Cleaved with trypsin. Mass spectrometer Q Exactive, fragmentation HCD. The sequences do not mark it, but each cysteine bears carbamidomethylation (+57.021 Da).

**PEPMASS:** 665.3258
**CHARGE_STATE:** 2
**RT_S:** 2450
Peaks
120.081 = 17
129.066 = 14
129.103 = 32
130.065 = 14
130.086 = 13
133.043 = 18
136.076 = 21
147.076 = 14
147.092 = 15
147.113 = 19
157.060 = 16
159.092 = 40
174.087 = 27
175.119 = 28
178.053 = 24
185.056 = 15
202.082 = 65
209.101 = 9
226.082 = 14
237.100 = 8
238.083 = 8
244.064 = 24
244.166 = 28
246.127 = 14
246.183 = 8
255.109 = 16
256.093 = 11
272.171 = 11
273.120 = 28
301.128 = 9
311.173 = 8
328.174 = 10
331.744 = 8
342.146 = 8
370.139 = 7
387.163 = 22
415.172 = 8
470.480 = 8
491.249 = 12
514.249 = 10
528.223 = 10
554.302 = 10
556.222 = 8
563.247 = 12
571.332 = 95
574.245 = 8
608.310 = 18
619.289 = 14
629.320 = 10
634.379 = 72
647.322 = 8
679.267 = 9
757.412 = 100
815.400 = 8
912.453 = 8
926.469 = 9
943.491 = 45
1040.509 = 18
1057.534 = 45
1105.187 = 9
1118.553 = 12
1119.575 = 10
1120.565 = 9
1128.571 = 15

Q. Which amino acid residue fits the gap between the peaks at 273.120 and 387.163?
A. Subtraction gives 114.043, which matches the residue mass of asparagine (N) (114.043).

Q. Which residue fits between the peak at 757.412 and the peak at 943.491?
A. Delta = 186.079; match: tryptophan (W) (residue mass 186.079).

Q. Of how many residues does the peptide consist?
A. 11 residues.

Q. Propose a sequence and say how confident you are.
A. NSANWWGNRPK, probability 0.99

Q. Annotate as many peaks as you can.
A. y1 (147.113) | y2 (244.166) | y5 (571.332) | y6 (757.412) | y7 (943.491) | y8 (1057.534) | y9 (1128.571) | y10^2+ (608.310) | b2 (202.082) | b3 (273.120) | b4 (387.163) | y1-18 (129.103) | y1-17 (130.086) | y5-17 (554.302) | y7-17 (926.469) | y8-17 (1040.509) | b2-17 (185.056) | b3-18 (255.109) | b3-17 (256.093) | b4-17 (370.139) | b5-17 (556.222) | a2 (174.087) | internal NW (301.128) | internal GNR (328.174) | internal WGNR (514.249) | immonium W (159.092)